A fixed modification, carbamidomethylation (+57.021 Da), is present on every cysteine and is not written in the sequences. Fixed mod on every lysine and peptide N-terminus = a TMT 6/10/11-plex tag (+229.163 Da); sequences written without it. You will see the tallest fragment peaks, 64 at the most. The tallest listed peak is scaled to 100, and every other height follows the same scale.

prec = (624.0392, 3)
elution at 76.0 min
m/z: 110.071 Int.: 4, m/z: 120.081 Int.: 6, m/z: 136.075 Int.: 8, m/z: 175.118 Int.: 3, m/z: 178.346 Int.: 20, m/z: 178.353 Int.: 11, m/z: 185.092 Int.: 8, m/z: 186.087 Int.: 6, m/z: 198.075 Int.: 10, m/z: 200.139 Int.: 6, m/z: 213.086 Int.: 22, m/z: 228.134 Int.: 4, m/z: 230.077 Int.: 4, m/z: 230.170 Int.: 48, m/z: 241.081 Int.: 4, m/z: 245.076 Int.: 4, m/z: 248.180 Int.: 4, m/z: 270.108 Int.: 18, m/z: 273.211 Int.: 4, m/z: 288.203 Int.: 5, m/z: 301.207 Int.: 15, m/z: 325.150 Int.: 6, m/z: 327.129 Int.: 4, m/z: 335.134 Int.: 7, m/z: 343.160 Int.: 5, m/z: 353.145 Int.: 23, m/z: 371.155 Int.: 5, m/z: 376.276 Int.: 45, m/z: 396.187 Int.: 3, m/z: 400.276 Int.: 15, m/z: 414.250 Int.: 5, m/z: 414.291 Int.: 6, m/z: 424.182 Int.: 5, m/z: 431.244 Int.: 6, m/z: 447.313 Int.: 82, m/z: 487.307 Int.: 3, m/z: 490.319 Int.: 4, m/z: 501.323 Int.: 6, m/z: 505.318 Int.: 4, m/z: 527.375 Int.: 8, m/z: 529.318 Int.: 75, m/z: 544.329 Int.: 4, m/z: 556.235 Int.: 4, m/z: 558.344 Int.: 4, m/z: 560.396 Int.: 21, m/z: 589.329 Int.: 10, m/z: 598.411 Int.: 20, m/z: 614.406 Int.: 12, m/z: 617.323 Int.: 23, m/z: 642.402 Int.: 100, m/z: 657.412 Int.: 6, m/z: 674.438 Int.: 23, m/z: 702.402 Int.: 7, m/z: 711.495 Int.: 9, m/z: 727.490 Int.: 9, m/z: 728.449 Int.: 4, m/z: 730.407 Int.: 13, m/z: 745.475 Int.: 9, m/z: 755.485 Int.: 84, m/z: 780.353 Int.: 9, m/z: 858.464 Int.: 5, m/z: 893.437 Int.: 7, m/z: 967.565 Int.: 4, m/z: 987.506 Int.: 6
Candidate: AVELLPDGTANLAK, very strong, 99%
Modified residues: only the fixed ones | Share of listed intensity explained: 69% | Backbone bonds with an ion: 11 of 13 | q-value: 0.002 | Organism: Homo sapiens | Stretches of unproven order: P6-D7, G8-T9
Fragment annotation:
int PD-CO 185.092
int AN 186.087
int NL-CO 200.139
int PD 213.086
int NL 228.134
tag ion 230.170
int PDG 270.108
a1+ 273.211
b1+ 301.207
int PDGT 371.155
y1+ 376.276
b2+ 400.276
y2+ 447.313
a3+ 501.323
b3+ 529.318
int PDGTAN 556.235
y3+ 560.396
a4+ 614.406
b4+ 642.402
y4-NH3+ 657.412
y4+ 674.438
a5+ 727.490
y5-NH3+ 728.449
y5+ 745.475
b5+ 755.485
b7+ 967.565

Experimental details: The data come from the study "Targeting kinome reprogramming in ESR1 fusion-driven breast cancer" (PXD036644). Organisms in this study: Homo sapiens and Mus musculus. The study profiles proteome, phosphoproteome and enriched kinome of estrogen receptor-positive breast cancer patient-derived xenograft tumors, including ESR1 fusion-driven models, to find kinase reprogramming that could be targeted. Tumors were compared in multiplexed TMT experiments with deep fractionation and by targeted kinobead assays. The sample: material: patient-derived xenograft tumor; clinical group: ER-positive breast cancer; fraction: 04. Proteins were subjected to digestion with trypsin. The measurements used LTQ Orbitrap as the mass spectrometer and HCD for fragmentation.